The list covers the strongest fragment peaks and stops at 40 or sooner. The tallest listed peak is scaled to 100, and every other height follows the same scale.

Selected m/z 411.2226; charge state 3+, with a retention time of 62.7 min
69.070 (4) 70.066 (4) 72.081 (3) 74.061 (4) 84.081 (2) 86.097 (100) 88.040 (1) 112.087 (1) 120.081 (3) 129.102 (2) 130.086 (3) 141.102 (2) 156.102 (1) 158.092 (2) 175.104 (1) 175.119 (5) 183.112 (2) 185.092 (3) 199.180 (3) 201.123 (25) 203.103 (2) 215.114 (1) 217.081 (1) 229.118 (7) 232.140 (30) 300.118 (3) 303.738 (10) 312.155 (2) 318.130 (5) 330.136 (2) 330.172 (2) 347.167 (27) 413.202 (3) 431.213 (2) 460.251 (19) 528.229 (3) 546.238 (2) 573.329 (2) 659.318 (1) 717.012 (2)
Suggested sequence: DLTTDLLIN(+0.98)GR, 0.99
PTMs: deamidation on N9
Calculated mass: 1230.6456 Da
Error: +0.3 ppm
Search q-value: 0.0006
From protein: Large ribosomal subunit protein bL17 (rplQ, A0A3F3H1Z6)
Protein positions: 19-29
Precursor neutral mass: 1230.646 Da
Fragment assignments: 86.097 [imm(L/I)], 232.140 [y2], 347.167 [y3], 201.123 [a2], 460.251 [y4], 229.118 [b2], 318.130 [int(TTD)], 175.119 [y1], 74.061 [imm(T)], 300.118 [int(TTD-H2O)], 413.202 [b4-H2O], 528.229 [b5-H2O], 185.092 [int(TT-H2O)], 546.238 [b5], 431.213 [b4], 330.136 [y3-NH3], 573.329 [y5], 158.092 [y1-NH3], 312.155 [b3-H2O], 203.103 [int(TT)], 112.087 [imm(R-NH3)], 88.040 [a1], 217.081 [int(TD)], 215.114 [y2-NH3], 659.318 [b6]

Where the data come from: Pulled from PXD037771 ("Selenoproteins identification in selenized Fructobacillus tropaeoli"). The biological material was derived from Fructobacillus tropaeoli. The sample: strain: CRL 2034; material: cell-free extract; medium: MRSf; time: 24 h growth; extract: size-exclusion chromatography selenium peak fraction, trypsin digest. The proteins had been digested by trypsin. Tandem mass spectra were obtained on Q Exactive HF by means of HCD fragmentation.